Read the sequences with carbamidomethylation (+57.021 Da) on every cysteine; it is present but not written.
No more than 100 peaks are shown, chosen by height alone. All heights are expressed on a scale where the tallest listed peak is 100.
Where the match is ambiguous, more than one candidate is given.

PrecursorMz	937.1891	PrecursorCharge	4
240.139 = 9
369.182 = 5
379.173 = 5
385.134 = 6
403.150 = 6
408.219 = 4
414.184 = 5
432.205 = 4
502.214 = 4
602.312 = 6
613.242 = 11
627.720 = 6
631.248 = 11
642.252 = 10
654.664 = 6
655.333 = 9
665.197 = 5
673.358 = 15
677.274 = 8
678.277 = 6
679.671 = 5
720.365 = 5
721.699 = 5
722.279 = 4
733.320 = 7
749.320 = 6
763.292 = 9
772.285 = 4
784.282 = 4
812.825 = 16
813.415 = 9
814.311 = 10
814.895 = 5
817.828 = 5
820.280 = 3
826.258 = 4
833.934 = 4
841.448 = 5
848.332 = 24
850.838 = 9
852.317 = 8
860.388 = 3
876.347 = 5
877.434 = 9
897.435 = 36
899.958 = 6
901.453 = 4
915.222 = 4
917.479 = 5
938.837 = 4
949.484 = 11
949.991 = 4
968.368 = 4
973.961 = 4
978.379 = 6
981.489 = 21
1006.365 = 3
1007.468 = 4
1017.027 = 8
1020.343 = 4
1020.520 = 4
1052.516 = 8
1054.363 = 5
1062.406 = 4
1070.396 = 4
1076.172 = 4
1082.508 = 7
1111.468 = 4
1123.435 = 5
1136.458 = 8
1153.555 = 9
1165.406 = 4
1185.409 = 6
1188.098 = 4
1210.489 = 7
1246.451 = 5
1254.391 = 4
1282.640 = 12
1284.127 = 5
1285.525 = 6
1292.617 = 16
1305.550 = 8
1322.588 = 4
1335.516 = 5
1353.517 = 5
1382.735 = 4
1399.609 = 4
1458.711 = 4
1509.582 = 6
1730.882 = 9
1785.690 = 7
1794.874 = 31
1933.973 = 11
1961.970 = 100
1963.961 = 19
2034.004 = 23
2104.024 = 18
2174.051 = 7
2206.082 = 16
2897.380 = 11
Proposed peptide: DDATVEGCDGYVASTTAAPAPAPAPAPAPM[+15.9949]PAAM[+15.9949]TDKK 0.90
Modifications: oxidation on M30 and oxidation on M34; Theoretical neutral mass: 3744.6957 Da; Error: +8.4 ppm; Bonds covered: 12 of 37; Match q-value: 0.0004; Stretches of unproven order: D1-T4, G7-G10, Y11-A13, P19-A20, P21-A22, P23-M30, P31-K38
Fragment matches: 1961.970: y20 | 897.435: y18^2 | 981.489: y20^2 | 2104.024: y22 | 949.484: y20-CH4SO^2 | 613.242: b6-H2O | 631.248: b6 | 813.415: y16^2 | 1153.555: y24^2 | 877.434: y8 | 1017.027: y21^2 | 1052.516: y22^2 | 654.664: y20^3 | 385.134: b4-H2O | 403.150: b4 | 1353.517: b13 | 1335.516: b13-H2O | 720.365: y14-H2O^2 | 1020.520: y22-CH4SO^2 | 949.991: y20-CH4SO^2+i | 502.214: b5 | 1165.406: b11-H2O | 1020.343: b10 | 1188.098: y25-H2O^2 | 1007.468: y9-NH3

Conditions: The digest was prepared with trypsin. Instrument | timsTOF Pro.